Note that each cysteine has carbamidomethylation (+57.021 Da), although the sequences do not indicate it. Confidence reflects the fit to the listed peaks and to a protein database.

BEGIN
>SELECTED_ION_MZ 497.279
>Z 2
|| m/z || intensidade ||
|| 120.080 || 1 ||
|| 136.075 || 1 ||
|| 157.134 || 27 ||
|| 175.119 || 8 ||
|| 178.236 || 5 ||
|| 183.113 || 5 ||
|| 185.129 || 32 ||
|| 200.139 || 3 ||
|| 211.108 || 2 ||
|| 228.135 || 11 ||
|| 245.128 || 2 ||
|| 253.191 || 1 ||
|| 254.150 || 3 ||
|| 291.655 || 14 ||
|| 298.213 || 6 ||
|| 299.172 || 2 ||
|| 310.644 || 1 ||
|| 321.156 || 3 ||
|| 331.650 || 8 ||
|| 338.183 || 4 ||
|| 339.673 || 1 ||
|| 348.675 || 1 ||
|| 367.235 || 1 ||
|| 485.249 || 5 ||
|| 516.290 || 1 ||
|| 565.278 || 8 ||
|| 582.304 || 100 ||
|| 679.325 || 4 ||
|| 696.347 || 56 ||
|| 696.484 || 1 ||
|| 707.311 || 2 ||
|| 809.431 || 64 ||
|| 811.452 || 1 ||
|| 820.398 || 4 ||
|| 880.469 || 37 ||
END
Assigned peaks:
mz,ion
582.30,y(4)
809.43,y(6)
696.35,y(5)
880.47,y(7)
185.13,b(2)
157.13,a(2)
291.66,y(4)(2+)
228.14,int LN
175.12,y(1)
565.28,y(4)-17
298.21,b(3)
485.25,y(3)
679.33,y(5)-17
338.18,y(2)
321.16,y(2)-17
200.14,int LN-28
245.13,int PF
299.17,int ALN
348.68,y(5)(2+)
120.08,immonium F
136.08,immonium Y
Candidates, best first:
- LALNPFYR [99%]
Mods: none; Monoisotopic mass: 992.5444 Da; Cleavages seen: 7 of 7; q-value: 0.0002; Stretches of unproven order: none

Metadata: Species listed for the study: Spodoptera frugiperda and Trichoplusia ni. Experimental condition: strain: High Five; material: cells; extract: tryptic peptides, high pH reversed-phase prefractionated; method: MaxQuant Andromeda peak list, HCD FTMS. The digesting enzyme was trypsin. Fragments with a clear isotope pattern were recalculated as singly charged ions.